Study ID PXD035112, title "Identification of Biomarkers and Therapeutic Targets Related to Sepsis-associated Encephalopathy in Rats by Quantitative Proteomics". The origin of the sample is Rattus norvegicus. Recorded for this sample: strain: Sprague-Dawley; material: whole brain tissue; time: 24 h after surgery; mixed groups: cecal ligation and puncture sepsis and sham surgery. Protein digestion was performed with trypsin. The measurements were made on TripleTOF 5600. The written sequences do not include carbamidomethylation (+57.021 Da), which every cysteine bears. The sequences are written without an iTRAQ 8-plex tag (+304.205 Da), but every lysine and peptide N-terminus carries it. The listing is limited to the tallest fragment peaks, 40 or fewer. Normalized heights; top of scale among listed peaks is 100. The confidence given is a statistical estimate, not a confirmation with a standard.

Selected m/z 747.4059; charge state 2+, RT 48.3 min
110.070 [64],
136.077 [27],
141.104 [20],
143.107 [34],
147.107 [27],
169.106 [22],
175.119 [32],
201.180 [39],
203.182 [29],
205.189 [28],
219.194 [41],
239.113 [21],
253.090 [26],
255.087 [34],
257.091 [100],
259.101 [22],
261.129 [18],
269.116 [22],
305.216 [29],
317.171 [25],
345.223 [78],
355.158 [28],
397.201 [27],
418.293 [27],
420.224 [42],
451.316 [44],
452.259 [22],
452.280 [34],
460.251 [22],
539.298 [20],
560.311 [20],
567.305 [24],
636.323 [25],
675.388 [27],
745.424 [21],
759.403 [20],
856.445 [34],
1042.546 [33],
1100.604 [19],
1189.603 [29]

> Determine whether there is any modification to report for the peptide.
No.

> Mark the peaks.
y1 at 175.119, y3 at 345.223, y4 at 460.251, y7 at 759.403, y8 at 856.445, y9 at 1042.546, b1 at 452.280, y8-NH3^2 at 420.224

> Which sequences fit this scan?
  FWPAIDDGLR | 0.99